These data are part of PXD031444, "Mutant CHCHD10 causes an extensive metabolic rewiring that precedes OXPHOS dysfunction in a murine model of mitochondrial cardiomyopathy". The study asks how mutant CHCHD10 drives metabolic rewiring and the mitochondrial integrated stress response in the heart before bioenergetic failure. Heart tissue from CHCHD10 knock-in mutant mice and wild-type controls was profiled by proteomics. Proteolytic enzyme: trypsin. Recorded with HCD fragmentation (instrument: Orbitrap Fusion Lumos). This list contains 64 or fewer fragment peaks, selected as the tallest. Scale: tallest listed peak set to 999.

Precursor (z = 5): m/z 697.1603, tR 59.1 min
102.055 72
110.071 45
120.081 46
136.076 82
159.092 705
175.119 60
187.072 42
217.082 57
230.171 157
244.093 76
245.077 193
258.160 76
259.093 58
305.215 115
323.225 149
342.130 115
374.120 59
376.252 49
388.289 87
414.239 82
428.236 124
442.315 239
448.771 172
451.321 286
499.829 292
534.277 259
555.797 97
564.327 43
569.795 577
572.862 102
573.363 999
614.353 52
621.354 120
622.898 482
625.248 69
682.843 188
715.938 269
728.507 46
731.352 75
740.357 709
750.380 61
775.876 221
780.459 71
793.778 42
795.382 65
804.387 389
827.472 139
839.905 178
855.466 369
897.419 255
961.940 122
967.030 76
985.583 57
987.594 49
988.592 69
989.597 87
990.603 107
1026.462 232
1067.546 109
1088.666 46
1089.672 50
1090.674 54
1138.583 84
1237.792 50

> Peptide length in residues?
24 residues long.

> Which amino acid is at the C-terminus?
Lysine, symbol K.

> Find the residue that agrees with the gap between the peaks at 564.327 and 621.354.
The gap is 57.027, which matches glycine (G), residue mass 57.021.

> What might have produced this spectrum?
(tmtpro)-ASTGPHPDAPEDAGADEEWVFDK(tmtpro)K(tmtpro)
Probability: 99%

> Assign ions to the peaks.
573.363 is y4(2+), 740.357 is b12(2+), 159.092 is immonium W, 569.795 is b9(2+), 622.898 is y5(2+), 804.387 is b14(2+), 855.466 is b6, 499.829 is y3(2+), 451.321 is y1, 715.938 is y6(2+), 534.277 is b8(2+), 897.419 is b16(2+), 442.315 is y2(2+), 1026.462 is b18(2+), 775.876 is b13(2+), 245.077 is internal-ED, 682.843 is b11(2+), 839.905 is b15(2+), 827.472 is a6, 428.236 is b6(2+), 961.940 is b17(2+), 621.354 is b4, 305.215 is cleaved tag, 342.130 is internal-PED, 1067.546 is b8, 1138.583 is b9, 244.093 is internal-DAG, 731.352 is b12-H2O(2+), 102.055 is immonium E, 780.459 is y7(2+), 625.248 is internal-PDAPED, 795.382 is b14-H2O(2+), 374.120 is internal-DEE, 259.093 is internal-EE, 217.082 is internal-ED-CO, 376.252 is b1, 120.081 is immonium F, 110.071 is immonium H, 564.327 is b3, 187.072 is internal-DA

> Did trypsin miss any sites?
1, after K23.

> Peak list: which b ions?
b1, b3, b4, b6, b8, b9, b11, b12, b13, b14, b15, b16, b17 and b18.

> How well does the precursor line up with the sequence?
Error +0.9 ppm vs. calculated m/z 697.1597.